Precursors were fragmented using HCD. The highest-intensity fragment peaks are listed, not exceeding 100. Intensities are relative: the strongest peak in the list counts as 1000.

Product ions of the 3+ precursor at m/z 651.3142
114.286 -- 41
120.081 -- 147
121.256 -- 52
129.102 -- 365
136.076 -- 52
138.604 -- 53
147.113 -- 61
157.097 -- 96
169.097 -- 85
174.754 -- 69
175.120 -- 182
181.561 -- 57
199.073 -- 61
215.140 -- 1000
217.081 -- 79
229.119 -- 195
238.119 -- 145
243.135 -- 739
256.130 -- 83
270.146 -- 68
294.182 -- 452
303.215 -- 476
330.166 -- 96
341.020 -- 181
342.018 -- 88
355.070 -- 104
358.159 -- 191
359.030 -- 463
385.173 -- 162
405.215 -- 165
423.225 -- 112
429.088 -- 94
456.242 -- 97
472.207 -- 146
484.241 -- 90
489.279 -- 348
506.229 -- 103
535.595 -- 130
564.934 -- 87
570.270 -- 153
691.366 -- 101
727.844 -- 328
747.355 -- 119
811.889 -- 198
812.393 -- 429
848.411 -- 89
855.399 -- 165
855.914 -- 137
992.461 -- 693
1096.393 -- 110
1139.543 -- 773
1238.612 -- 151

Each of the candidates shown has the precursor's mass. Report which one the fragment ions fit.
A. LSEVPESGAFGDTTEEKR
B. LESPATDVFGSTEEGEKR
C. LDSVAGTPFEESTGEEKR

Option B. b and y ion matches: 4 for A, 14 for B and 3 for C.

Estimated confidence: 99%
Interpreted peaks: imm(F) at 120.081; internal-PA at 169.097; y_1 at 175.120; internal-ES-H2O at 199.073; a_2 at 215.140; internal-ES at 217.081; internal-SPA-H2O at 238.119; b_2 at 243.135; internal-SPA at 256.130; internal-PAT at 270.146; y_2 at 303.215; b_3 at 330.166; internal-ESPA at 385.173; internal-PATDV at 484.241; y_4 at 489.279; y_10(2+) at 570.270; y_13(2+) at 727.844; y_6 at 747.355; y_15(2+) at 811.889; y_7 at 848.411; y_16(2+) at 855.399; y_9 at 992.461; y_10 at 1139.543; y_11 at 1238.612